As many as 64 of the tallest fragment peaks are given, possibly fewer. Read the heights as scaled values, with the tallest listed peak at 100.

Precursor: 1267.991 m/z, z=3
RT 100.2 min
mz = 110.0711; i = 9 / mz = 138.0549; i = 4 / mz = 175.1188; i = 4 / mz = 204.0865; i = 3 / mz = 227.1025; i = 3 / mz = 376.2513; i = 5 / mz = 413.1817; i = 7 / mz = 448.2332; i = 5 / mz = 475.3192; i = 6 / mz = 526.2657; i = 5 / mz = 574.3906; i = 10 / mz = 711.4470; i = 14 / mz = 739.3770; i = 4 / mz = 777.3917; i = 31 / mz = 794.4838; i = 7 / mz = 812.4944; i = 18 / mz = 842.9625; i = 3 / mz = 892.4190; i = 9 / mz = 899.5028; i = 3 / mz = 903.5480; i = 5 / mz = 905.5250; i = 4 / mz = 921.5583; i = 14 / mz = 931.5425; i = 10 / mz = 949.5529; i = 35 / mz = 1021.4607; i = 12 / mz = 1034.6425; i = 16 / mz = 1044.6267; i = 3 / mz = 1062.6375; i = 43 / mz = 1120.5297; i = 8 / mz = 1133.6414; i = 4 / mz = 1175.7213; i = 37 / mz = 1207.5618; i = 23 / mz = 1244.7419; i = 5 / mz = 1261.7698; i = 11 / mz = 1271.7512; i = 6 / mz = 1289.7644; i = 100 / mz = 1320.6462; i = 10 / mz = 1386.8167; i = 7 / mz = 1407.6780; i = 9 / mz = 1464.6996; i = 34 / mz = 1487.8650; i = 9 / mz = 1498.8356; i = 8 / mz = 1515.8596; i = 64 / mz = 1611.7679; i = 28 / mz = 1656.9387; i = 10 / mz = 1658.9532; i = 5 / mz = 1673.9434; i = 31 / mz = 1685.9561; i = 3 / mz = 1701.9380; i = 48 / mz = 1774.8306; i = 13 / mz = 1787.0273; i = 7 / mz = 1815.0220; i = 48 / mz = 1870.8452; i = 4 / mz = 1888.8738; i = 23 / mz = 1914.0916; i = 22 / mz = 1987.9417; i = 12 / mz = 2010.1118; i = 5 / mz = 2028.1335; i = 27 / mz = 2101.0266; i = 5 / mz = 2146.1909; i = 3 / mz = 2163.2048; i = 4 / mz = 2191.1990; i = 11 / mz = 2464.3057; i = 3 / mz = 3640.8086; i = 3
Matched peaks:
175.1188  y1
448.2332  y3
777.3917  y6
892.4190  y7
1021.4607  y8
1120.5297  y9
1207.5618  y10
1320.6462  y11
1407.6780  y12
1464.6996  y13
1611.7679  y14
1774.8306  y15
1888.8738  y16
1987.9417  y17
2101.0266  y18
376.2513  b1
475.3192  b2
574.3906  b3
711.4470  b4
812.4944  b5
949.5529  b6
1062.6375  b7
1175.7213  b8
1289.7644  b9
1386.8167  b10
1515.8596  b11
1701.9380  b12
1815.0220  b13
1914.0916  b14
2028.1335  b15
2191.1990  b16
794.4838  b5-H2O
931.5425  b6-H2O
1044.6267  b7-H2O
1271.7512  b9-H2O
1498.8356  b11-NH3
842.9625  b12-NH3++
899.5028  b13-NH3++
2010.1118  b15-H2O
2464.3057  b19-H2O
921.5583  a6
1034.6425  a7
1261.7698  a9
1487.8650  a11
1673.9434  a12
1787.0273  a13
2163.2048  a16
227.1025  internal PE
413.1817  internal PEW
526.2657  internal PEWL
739.3770  internal PEWLVN
110.0711  immonium H
Matches:
1) (tmtpro)-AVVHTHLLNPEWLVNYFGSLSVEDSLEC(cam)LR - 99%
PTMs: a TMTpro tag on the N-terminus and carbamidomethylation on C28
Formula: C166[13C]7H266N42[15N]2O50S
Bonds covered: 26 of 29
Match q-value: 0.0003
Protein: Clathrin heavy chain 1 (Cltc, P11442)
Species: Rattus norvegicus
Neutral mass: 3800.951 Da
Order not shown by the fragments: S25-E27, C28-L29

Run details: The biological source of the sample is Rattus norvegicus. Sample details: material: hippocampus; time: aged (70 weeks old at start); tmt mix: ethanol gavage and water gavage rats; fraction: 15. Cleaved with trypsin. Measured on Q Exactive HF.